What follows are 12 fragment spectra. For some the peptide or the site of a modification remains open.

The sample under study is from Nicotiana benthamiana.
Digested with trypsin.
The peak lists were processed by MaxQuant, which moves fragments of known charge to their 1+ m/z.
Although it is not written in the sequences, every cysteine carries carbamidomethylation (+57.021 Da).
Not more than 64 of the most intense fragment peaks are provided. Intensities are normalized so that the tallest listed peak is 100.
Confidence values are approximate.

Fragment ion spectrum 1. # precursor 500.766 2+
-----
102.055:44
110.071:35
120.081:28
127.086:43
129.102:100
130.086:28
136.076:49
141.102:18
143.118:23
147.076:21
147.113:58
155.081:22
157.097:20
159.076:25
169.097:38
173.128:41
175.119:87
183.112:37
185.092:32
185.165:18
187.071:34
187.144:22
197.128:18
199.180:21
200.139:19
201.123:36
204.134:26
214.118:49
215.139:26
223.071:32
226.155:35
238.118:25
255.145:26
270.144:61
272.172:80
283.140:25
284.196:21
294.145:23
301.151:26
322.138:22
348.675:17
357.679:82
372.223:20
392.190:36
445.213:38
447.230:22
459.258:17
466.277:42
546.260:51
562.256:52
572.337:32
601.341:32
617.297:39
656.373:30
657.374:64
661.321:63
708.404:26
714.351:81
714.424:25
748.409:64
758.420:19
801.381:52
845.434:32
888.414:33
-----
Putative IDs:
1) GEEIISPGAK - 0.75
2) anything else - 0.25
Neutral mass: 999.517 Da
Annotated peaks: 129.10 (y1-18), 147.11 (y1), 102.06 (E immonium), 201.12 (y2-17), 187.07 (b2), 572.34 (y6), 130.09 (y1-17), 159.08 (a2), 372.22 (y4), 200.14 (y2-18), 459.26 (y5)

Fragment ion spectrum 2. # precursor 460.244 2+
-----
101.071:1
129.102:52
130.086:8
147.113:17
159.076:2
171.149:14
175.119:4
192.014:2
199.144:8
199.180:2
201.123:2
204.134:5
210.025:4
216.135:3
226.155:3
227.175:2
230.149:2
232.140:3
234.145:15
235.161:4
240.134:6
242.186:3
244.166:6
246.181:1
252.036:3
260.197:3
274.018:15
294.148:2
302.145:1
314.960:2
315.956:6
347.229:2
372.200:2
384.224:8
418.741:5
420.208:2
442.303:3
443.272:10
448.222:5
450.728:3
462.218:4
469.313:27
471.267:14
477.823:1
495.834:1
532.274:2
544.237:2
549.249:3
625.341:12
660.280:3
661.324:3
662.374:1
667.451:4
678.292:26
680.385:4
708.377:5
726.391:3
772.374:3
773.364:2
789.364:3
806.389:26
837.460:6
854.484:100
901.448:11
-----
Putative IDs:
1) RTNVPGM(+15.99)K picked at isotope +1 - 0.65
2) anything else - 0.35
Neutral mass: 918.473 Da (M+1 peak)
Annotated peaks: 129.10 (y1-18), 147.11 (y1), 471.27 (b4), 625.34 (b6), 443.27 (a4), 130.09 (y1-17), 384.22 (y4-64), 448.22 (y4), 708.38 (b7-64), 772.37 (b7), 230.15 (y2-64), 294.15 (y2), 372.20 (b3)

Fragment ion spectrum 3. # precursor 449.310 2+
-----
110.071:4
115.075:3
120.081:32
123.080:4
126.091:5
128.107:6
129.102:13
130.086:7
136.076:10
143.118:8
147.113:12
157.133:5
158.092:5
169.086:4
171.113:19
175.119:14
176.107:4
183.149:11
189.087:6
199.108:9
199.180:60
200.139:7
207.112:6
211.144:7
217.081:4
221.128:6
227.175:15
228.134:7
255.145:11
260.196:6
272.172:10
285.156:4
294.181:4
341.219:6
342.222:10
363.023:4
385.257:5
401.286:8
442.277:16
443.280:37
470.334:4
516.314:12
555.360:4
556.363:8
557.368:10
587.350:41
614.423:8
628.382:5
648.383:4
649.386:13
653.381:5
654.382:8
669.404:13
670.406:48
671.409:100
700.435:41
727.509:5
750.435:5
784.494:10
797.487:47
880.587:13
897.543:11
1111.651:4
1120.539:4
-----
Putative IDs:
1) AVIAIVALK - 0.45
2) K(+42.01)LAGLILK - 0.05
3) anything else - 0.50
Neutral mass: 896.605 Da
Annotated peaks (top candidate): 171.11 (b2), 129.10 (y1-18), 147.11 (y1), 614.42 (y6), 143.12 (a2), 130.09 (y1-17), 260.20 (y2), 727.51 (y7)

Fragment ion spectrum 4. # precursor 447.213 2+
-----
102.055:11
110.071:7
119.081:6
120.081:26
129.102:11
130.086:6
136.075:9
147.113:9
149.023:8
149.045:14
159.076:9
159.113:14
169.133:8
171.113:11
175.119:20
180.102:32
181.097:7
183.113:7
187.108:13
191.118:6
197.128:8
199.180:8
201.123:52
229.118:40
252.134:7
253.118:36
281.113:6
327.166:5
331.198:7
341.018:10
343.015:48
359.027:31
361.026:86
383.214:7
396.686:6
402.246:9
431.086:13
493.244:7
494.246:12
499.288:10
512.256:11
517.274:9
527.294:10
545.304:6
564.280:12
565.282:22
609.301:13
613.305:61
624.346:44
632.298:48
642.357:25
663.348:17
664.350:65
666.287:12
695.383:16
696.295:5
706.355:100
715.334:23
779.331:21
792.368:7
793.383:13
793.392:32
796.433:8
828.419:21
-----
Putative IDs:
1) LM(+15.99)DDLNR picked at isotope +1 - 0.80
2) anything else - 0.20
Neutral mass: 892.411 Da (M+1 peak)
Annotated peaks: 632.30 (y5), 715.33 (y6-64), 779.33 (y6), 175.12 (y1), 517.27 (y4), 402.25 (y3), 197.13 (b2-64)

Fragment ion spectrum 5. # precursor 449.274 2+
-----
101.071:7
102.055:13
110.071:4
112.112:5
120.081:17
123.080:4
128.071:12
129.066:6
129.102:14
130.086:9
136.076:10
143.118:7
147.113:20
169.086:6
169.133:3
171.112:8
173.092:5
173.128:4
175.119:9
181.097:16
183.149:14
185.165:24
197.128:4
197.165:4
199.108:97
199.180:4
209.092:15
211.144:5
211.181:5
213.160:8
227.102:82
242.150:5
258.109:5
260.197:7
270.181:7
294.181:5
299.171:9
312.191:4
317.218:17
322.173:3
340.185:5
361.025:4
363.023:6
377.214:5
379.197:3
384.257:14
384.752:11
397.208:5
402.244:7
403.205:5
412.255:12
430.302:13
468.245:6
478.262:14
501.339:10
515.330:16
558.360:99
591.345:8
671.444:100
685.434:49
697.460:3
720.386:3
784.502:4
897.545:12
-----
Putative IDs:
1) (+26.02)-EALGALGLK - 0.80
2) anything else - 0.20
Neutral mass: 896.533 Da
Annotated peaks: 671.44 (y7), 558.36 (y6), 199.11 (a2), 227.10 (b2), 147.11 (y1), 317.22 (y3), 209.09 (b2-18), 129.10 (y1-18), 430.30 (y4), 102.06 (E immonium), 897.55 (parent), 128.07 (a1), 501.34 (y5), 130.09 (y1-17), 299.17 (int. GALG), 171.11 (int. LG), 260.20 (y2), 143.12 (int. LG-28), 101.07 (int. GA-28), 468.25 (b5), 129.07 (int. GA), 397.21 (b4), 340.19 (b3), 242.15 (int. ALG), 312.19 (a3), 379.20 (b4-18), 322.17 (b3-18)

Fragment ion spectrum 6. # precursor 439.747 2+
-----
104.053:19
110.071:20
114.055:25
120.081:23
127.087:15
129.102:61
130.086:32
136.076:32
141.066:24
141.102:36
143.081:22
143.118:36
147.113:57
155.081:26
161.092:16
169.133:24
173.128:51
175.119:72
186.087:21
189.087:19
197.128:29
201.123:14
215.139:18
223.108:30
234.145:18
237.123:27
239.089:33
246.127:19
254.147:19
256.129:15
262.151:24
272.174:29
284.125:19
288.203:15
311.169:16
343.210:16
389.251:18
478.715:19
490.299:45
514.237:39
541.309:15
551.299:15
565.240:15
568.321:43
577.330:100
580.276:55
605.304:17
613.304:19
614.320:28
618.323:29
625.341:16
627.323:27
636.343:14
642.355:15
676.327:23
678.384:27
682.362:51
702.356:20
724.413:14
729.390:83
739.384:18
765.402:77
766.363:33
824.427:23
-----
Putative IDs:
1) (+26.02)-IGGGPQAPR - 0.85
2) anything else - 0.15
Modifications: an acetaldehyde adduct on the N-terminus; Share of listed intensity explained: 19%; Neutral mass: 877.479 Da
Annotated peaks: 175.12 (y1), 682.36 (y7), 568.32 (y5), 272.17 (y2), 197.13 (b2), 169.13 (a2), 254.15 (b3), 739.38 (y8), 311.17 (b4), 625.34 (y6), 343.21 (y3), 551.30 (y5-17)

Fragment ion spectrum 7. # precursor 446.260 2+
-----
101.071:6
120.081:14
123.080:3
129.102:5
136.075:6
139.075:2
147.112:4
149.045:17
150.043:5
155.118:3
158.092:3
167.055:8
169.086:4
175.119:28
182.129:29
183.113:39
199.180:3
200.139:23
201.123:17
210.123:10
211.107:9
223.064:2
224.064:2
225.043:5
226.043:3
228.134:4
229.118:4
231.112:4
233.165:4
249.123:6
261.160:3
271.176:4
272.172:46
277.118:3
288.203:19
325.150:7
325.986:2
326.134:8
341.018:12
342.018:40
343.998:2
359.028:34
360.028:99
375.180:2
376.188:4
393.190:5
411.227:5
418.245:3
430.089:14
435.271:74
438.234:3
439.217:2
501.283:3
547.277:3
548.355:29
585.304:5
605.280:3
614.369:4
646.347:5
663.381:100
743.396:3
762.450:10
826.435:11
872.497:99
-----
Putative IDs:
1) QVDIFIR picked at isotope +1 - 0.99
Modifications: none; Share of listed intensity explained: 39%; Neutral mass: 890.505 Da (M+1 peak)
Annotated peaks: 663.38 (y5), 435.27 (y3), 548.36 (y4), 175.12 (y1), 200.14 (a2), 288.20 (y2), 120.08 (F immonium), 762.45 (y6), 210.12 (b2-18), 211.11 (b2-17), 326.13 (b3-17), 325.15 (b3-18), 101.07 (a1), 585.30 (b5-18), 376.19 (int. DIF), 271.18 (y2-17), 228.13 (b2), 158.09 (y1-17), 418.25 (y3-17), 438.23 (b4-18), 439.22 (b4-17)

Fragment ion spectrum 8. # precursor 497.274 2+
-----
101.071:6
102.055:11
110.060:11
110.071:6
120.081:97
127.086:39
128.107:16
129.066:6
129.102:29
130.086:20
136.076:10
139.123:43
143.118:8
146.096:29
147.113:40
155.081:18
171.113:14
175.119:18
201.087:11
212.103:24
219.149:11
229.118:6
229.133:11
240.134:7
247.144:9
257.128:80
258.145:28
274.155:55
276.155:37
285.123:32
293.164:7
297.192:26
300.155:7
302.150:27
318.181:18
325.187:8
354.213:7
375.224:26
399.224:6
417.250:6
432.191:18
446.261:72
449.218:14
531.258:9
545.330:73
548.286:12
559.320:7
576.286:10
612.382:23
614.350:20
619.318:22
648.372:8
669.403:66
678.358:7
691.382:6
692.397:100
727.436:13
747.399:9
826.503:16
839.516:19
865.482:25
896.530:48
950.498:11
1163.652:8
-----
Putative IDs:
1) (+26.02)-QFFVAVEK - 0.60
2) anything else - 0.40
Neutral mass: 992.533 Da
Annotated peaks: 692.40 (y6), 120.08 (F immonium), 545.33 (y5), 446.26 (y4), 274.16 (a2), 147.11 (y1), 127.09 (a1), 276.16 (y2), 285.12 (b2-17), 129.10 (y1-18), 258.15 (y2-18), 302.15 (b2), 375.22 (y3), 619.32 (b5), 130.09 (y1-17), 432.19 (b3-17), 155.08 (b1), 318.18 (int. FVA), 171.11 (int. VA), 449.22 (b3), 548.29 (b4), 102.06 (E immonium), 219.15 (int. FV-28), 531.26 (b4-17), 247.14 (int. FV), 143.12 (int. VA-28), 300.16 (int. AVE), 399.22 (int. VAVE), 229.12 (int. VE), 101.07 (Q immonium), 417.25 (int. FVAV)

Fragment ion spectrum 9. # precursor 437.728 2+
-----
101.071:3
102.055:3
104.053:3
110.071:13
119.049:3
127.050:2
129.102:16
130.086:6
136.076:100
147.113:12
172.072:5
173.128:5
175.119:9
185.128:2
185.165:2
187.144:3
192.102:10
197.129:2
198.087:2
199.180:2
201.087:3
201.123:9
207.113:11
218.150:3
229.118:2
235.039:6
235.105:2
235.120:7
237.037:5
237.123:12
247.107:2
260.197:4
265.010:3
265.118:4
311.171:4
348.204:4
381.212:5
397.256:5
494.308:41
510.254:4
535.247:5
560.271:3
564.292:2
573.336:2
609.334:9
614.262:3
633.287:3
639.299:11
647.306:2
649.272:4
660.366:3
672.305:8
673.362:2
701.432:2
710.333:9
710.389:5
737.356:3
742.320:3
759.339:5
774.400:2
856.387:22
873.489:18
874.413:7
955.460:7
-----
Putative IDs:
1) YTDPHIK picked at isotope +1 - 0.99
Modifications: none; Share of listed intensity explained: 50%; Neutral mass: 873.441 Da (M+1 peak)
Annotated peaks: 136.08 (Y immonium), 494.31 (y4), 129.10 (y1-18), 110.07 (H immonium), 147.11 (y1), 237.12 (a2), 609.33 (y5), 235.12 (int. PH), 130.09 (y1-17), 397.26 (y3), 710.39 (y6), 348.20 (int. PHI), 260.20 (y2), 265.12 (b2), 614.26 (b5), 247.11 (b2-18)

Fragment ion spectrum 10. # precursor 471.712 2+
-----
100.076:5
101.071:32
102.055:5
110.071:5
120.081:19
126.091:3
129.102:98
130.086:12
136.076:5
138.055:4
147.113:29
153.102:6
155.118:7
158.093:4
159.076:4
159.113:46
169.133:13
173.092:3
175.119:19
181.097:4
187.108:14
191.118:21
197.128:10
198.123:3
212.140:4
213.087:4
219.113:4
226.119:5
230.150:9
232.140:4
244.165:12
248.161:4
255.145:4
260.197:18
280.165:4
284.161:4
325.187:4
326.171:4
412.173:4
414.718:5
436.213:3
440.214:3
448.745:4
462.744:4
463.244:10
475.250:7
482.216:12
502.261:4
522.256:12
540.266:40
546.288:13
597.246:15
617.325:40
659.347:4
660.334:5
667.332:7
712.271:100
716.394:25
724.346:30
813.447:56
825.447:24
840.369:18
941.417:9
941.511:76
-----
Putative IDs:
1) TKDDCFR picked at isotope +1 - 0.99
Modifications: only the fixed ones; Share of listed intensity explained: 22%; Neutral mass: 941.409 Da (M+1 peak)
Annotated peaks: 712.27 (y5), 120.08 (F immonium), 175.12 (y1), 840.37 (y6), 597.25 (y4), 482.22 (y3), 941.42 (parent), 230.15 (b2), 158.09 (y1-17), 412.17 (y6-17^2+), 212.14 (b2-18)

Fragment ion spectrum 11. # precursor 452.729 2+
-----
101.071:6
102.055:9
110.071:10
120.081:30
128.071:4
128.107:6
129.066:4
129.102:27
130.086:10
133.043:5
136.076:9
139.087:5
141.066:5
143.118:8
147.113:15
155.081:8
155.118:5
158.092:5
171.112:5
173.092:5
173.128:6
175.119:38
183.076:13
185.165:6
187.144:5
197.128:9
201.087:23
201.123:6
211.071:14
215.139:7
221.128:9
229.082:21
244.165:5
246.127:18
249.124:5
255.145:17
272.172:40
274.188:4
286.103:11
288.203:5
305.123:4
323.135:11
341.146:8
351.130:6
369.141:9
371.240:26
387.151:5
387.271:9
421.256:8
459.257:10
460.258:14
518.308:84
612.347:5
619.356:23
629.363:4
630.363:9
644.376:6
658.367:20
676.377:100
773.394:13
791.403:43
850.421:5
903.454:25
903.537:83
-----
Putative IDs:
1) (+42.01)-ADGTFVPR - 0.90
Modifications: acetylation on the N-terminus; Share of listed intensity explained: 56%; Neutral mass: 903.443 Da
Annotated peaks: 676.38 (y6), 518.31 (y4), 791.40 (y7), 272.17 (y2), 175.12 (y1), 120.08 (F immonium), 371.24 (y3), 619.36 (y5), 201.09 (a2), 229.08 (b2), 658.37 (y6-18), 255.15 (y2-17), 211.07 (b2-18), 773.39 (y7-18), 286.10 (b3), 369.14 (b4-18), 197.13 (int. VP), 221.13 (int. TF-28), 158.09 (y1-17), 249.12 (int. TF), 387.15 (b4)

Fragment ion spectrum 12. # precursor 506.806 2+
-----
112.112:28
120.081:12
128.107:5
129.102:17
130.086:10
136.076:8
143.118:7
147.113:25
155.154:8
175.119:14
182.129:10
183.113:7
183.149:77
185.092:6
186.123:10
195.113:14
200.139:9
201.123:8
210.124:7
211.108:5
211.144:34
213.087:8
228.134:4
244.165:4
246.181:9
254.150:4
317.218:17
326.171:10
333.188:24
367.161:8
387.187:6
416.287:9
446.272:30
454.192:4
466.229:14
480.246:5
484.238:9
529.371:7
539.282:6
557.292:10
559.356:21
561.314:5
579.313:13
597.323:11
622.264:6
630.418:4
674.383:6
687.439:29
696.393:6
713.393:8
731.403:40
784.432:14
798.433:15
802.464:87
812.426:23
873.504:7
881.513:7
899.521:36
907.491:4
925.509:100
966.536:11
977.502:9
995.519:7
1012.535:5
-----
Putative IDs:
1) (+26.02)-LADGTLVAVK - 0.75
2) anything else - 0.25
Neutral mass: 1011.597 Da
Annotated peaks: 802.46 (y8), 183.15 (a2), 211.14 (b2), 687.44 (y7), 112.11 (a1), 147.11 (y1), 129.10 (y1-18), 317.22 (y3), 466.23 (b5-18), 579.31 (b6-18), 597.32 (b6), 130.09 (y1-17), 326.17 (b3), 484.24 (b5), 416.29 (y4), 246.18 (y2), 873.50 (y9), 529.37 (y5), 696.39 (b7), 387.19 (int. DGTL), 630.42 (y6)